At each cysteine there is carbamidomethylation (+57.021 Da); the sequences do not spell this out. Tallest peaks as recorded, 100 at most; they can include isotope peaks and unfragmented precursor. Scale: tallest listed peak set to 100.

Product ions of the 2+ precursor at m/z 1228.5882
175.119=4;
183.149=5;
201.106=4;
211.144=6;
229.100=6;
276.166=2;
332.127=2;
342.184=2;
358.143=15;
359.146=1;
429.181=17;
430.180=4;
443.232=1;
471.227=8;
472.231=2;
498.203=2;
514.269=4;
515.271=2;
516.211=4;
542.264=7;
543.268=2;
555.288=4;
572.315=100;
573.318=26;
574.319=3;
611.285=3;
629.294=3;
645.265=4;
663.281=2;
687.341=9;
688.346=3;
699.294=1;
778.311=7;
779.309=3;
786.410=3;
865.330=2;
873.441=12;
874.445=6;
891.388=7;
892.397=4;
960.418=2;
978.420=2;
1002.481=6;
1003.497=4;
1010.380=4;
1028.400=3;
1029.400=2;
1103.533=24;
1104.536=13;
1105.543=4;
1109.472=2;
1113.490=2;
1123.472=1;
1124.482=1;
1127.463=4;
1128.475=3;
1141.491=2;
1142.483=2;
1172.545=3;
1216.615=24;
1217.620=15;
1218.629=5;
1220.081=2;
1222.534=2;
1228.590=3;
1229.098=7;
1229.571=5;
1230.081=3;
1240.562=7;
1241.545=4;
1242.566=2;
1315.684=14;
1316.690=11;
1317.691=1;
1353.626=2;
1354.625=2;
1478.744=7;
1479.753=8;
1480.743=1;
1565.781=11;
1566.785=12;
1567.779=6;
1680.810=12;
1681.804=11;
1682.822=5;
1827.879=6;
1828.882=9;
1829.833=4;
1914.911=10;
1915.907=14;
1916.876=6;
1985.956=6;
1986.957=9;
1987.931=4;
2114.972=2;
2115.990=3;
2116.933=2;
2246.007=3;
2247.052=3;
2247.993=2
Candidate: IPMEASFDSYVITESVDPAQTR (confidence 0.99)
Modified residues: none
Calculated monoisotopic mass: 2455.1577 Da
Precursor error: +1.7 ppm
Source protein: Polyketide cyclase (Bd3652, Q6MHA0)
Protein positions: 112-133
Measured neutral mass: 2455.162 Da
Stretches of unproven order: I1-P2, P18-Q20
Explained peaks:
- y1, 175.119
- y2, 276.166
- y5, 572.315
- y6, 687.341
- y7, 786.410
- y8, 873.441
- y9, 1002.481
- y10, 1103.533
- y11, 1216.615
- y12, 1315.684
- y13, 1478.744
- y14, 1565.781
- y15, 1680.810
- y16, 1827.879
- y17, 1914.911
- y18, 1985.956
- y19, 2114.972
- y20, 2246.007
- b2, 211.144
- b3, 342.184
- b4, 471.227
- b5, 542.264
- b6, 629.294
- b8, 891.388
- b9, 978.420
- b10, 1141.491
- b11, 1240.562
- b12, 1353.626
- y5-NH3, 555.288
- b6-H2O, 611.285
- b9-H2O, 960.418
- b10-H2O, 1123.472
- b11-H2O, 1222.534
- a2, 183.149
- a4, 443.232
- a5, 514.269
- a10, 1113.490
- precursor-NH3++, 1220.081
- precursor++, 1228.590
- internal-PM-CO, 201.106
- internal-PM, 229.100
- internal-MEA, 332.127
- internal-PME, 358.143
- internal-PMEA, 429.181
- internal-PMEAS, 516.211
- internal-PMEASF, 663.281
- internal-PME isotope, 359.146
- internal-PMEA isotope, 430.180
- b4 isotope, 472.231
- a5 isotope, 515.271
- b5 isotope, 543.268
- y5 isotope, 573.318
- y5 2nd isotope, 574.319
- y6 isotope, 688.346
- y8 isotope, 874.445
- b8 isotope, 892.397
- y10 isotope, 1104.536
- y10 2nd isotope, 1105.543
- b10-H2O isotope, 1124.482
- y11 isotope, 1217.620
- y11 2nd isotope, 1218.629
- precursor++ isotope, 1229.098
- y12 isotope, 1316.690
- y12 2nd isotope, 1317.691
- b12 isotope, 1354.625
- y13 isotope, 1479.753
- y13 2nd isotope, 1480.743
- y14 isotope, 1566.785
- y14 2nd isotope, 1567.779
- y15 isotope, 1681.804
- y15 2nd isotope, 1682.822
- y16 isotope, 1828.882
- y17 isotope, 1915.907
- y18 isotope, 1986.957
- y19 isotope, 2115.990

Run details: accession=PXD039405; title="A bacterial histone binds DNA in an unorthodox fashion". Digestion enzyme: trypsin. Fragmentation was carried out by HCD.